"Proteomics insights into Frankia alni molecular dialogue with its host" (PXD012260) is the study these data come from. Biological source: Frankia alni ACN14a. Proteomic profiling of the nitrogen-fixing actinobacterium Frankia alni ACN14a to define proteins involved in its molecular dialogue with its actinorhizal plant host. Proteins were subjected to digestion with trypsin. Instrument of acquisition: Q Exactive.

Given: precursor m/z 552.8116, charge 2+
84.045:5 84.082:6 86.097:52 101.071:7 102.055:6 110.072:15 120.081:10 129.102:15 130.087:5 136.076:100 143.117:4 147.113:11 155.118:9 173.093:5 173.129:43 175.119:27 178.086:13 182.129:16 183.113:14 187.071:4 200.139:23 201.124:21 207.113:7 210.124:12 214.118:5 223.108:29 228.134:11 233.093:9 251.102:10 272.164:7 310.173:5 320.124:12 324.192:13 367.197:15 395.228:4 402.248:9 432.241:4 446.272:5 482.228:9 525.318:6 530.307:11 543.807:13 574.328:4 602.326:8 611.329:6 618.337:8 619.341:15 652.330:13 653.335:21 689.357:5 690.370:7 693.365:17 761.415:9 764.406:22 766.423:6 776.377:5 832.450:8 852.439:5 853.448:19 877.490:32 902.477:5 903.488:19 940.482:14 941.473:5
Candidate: QVLAYQGAVR
P(correct): 0.99
Modifications: none
Chemical formula: C49H81N15O14
Calculated monoisotopic mass: 1103.6087 Da
Precursor error: -0.1 ppm
Explained intensity: 41%
Cleavages seen: 6 of 9
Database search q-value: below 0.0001
From protein: TetR-family transcriptional regulator (FRAAL0570, Q0RT57)
Location: 79-88
Protein's organism: Frankia alni
Precursor neutral mass: 1103.609 Da
Annotated peaks:
- Q-NH3 immonium, 84.045
- L/I immonium, 86.097
- a_1, 101.071
- Y immonium, 136.076
- y_1, 175.119
- a_2, 200.139
- b_2-H2O, 210.124
- b_2, 228.134
- b_3-NH3, 324.192
- b_4-NH3, 395.228
- y_4, 402.248
- y_5, 530.307
- precursor-H2O++, 543.807
- y_6, 693.365
- y_7, 764.406
- y_8, 877.490